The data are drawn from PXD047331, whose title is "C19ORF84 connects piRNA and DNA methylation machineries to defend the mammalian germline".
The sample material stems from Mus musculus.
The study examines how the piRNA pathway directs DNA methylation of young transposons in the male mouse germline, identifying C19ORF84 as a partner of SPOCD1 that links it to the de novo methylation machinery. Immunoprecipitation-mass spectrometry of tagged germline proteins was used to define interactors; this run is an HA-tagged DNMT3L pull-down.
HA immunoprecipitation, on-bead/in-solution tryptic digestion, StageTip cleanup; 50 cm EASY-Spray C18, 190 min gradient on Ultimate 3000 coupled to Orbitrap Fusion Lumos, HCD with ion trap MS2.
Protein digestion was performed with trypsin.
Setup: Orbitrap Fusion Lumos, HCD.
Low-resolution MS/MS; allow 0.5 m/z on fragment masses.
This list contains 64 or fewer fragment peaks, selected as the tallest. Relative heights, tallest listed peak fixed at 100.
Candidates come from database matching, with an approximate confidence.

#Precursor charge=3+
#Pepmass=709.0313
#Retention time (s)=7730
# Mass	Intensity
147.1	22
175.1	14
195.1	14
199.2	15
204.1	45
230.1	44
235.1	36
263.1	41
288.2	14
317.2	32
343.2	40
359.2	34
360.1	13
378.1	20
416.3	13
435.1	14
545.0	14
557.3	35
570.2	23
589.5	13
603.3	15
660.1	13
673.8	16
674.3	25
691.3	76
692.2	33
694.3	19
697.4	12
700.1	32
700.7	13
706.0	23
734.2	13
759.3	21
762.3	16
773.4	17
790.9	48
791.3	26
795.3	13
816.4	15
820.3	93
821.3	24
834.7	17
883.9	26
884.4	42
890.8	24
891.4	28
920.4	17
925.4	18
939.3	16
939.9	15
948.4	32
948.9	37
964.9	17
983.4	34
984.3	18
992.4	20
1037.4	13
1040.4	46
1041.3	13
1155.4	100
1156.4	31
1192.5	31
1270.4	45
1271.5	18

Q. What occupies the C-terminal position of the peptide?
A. Residue: arginine (R).

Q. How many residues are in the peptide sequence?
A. 18 residues long.

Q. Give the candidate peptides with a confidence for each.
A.
1. TQEWGLM[+15.9949]ILDEVHTIPAR (0.99)

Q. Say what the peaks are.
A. 175.1 is y1; 230.1 is b2; 343.2 is y3; 359.2 is b3; 545.0 is b9²⁺ or b4; 557.3 is y5; 694.3 is y6; 706.0 is y12²⁺; 762.3 is y13²⁺; 790.9 is y14²⁺; 884.4 is y15²⁺; 948.9 is y16²⁺; 1037.4 is y9